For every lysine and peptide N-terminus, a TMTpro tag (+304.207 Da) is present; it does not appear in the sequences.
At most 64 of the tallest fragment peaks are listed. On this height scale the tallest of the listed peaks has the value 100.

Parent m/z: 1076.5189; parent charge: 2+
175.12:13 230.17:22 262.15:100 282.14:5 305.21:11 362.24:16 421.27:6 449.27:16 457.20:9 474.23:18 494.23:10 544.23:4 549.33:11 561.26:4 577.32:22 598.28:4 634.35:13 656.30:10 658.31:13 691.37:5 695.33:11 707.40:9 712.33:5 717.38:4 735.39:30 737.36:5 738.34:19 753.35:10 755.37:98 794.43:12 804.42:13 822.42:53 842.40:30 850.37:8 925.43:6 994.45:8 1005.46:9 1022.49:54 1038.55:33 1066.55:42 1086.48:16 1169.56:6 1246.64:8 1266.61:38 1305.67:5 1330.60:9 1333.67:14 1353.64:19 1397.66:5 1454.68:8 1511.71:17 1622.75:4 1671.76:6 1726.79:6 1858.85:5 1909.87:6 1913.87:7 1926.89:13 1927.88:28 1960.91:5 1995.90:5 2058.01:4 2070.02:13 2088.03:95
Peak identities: 175.12 y1 +R, 262.15 y2 +S, 474.23 y4 +PD, 561.26 y5 +S, 658.31 y6 +P, 755.37 y7 +P, 842.40 y8 +S, 1086.48 y10 +PM(+15.99), 1330.60 y12 +PF, 362.24 b1 +G, 449.27 b2 +S, 577.32 b3 +Q, 634.35 b4 +G, 735.39 b5 +T, 822.42 b6 +S, 1066.55 b8 +PF, 1397.66 b11 +PM(+15.99)S, 457.20 y4-NH3, 544.23 y5-NH3, 737.36 y7-H2O, 738.34 y7-NH3, 925.43 y9-CH4SO, 1022.49 y10-CH4SO, 1169.56 y11-CH4SO, 1266.61 y12-CH4SO, 1353.64 y13-CH4SO, 1454.68 y14-CH4SO, 1511.71 y15-CH4SO, 1726.79 y17-CH4SO, 717.38 b5-H2O, 804.42 b6-H2O, 1246.64 b10-CH4SO, 1333.67 b11-CH4SO, 421.27 a2, 549.33 a3, 707.40 a5, 794.43 a6, 1038.55 a8, 282.14 int SPP, 494.23 int PPSPD, 305.21 whole tag
Top candidate: GSQGTSPFPM(+15.99)SPPSPDSR (prob. 0.99)
Modified residues: oxidation on M10
Theoretical neutral mass: 2151.0227 Da
Share of listed intensity explained: 74%
Taxon: Mus musculus
Measured neutral mass: 2151.023 Da

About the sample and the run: Sample source (organism): Mus musculus. The sample: strain: C57BL/6J; genotype: wild type; mixed in run: ages 6, 15, 24 and 30 months. Digest: trypsin. The mass spectrometer was Orbitrap Fusion Lumos.